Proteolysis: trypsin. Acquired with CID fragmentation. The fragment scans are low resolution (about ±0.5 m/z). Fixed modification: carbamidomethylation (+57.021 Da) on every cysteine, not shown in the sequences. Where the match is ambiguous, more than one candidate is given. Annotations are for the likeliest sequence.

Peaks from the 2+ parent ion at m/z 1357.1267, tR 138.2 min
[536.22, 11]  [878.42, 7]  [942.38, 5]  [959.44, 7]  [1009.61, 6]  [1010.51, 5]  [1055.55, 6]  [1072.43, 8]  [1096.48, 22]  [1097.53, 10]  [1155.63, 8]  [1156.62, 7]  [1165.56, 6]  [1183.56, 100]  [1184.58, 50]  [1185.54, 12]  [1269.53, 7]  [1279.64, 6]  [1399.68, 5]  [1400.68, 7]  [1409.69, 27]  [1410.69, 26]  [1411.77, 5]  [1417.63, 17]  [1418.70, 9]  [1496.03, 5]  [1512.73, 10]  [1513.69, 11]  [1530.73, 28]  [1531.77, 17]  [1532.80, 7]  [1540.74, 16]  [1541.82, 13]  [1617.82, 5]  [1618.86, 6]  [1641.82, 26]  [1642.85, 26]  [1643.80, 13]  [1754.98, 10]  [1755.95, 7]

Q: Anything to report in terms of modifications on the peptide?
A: No, there is none to report.

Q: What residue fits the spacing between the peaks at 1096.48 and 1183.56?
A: The residue matching the gap of 87.08 is serine (S), residue mass 87.03.

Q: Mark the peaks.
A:
536.22: y5
878.42: y8 +NDI
1009.61: y9 +M
1096.48: y10 +S
1183.56: y11 +S
1409.69: y13 +LI
1540.74: y14 +M
1641.82: y15 +T
1754.98: y16 +I
959.44: b9
1072.43: b10 +I
1417.63: b13 +TML
1530.73: b14 +I
1617.82: b15 +S
1165.56: y11-H2O
1279.64: y12-NH3
942.38: b9-NH3
1055.55: b10-NH3
1155.63: b11-H2O
1399.68: b13-H2O
1400.68: b13-NH3
1512.73: b14-H2O
1513.69: b14-NH3
1097.53: y10 isotope
1184.58: y11 isotope
1410.69: y13 isotope
1418.70: b13 isotope
1531.77: b14 isotope
1541.82: y14 isotope
1618.86: b15 isotope
1642.85: y15 isotope
1755.95: y16 isotope

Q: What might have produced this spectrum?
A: DSAEQGQNEITMLISSMNDISQSSK 99%

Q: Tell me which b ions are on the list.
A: b9, b10, b13, b14 and b15.